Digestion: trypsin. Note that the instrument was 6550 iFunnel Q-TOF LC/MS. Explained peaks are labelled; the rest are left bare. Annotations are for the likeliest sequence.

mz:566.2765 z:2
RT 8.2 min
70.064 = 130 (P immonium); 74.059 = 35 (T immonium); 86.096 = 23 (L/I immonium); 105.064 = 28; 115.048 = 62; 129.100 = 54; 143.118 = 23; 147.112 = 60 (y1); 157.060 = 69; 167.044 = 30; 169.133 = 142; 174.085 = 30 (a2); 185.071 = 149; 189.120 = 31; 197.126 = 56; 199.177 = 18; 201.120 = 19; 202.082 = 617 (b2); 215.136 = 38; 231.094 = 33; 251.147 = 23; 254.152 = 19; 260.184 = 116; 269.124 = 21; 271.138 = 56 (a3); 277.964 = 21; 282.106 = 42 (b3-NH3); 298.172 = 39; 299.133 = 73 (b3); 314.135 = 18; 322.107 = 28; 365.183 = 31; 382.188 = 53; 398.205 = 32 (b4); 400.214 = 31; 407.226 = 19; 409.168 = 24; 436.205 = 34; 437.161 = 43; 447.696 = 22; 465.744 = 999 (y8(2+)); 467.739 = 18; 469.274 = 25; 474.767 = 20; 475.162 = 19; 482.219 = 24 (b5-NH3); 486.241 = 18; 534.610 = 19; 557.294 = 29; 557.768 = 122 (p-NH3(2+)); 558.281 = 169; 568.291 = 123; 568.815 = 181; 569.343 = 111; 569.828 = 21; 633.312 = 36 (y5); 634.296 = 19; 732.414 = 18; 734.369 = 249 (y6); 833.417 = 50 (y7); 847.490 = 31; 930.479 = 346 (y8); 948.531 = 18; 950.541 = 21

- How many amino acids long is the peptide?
  10 residues in total.

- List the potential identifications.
  SNPVTDEEIK, probability 0.99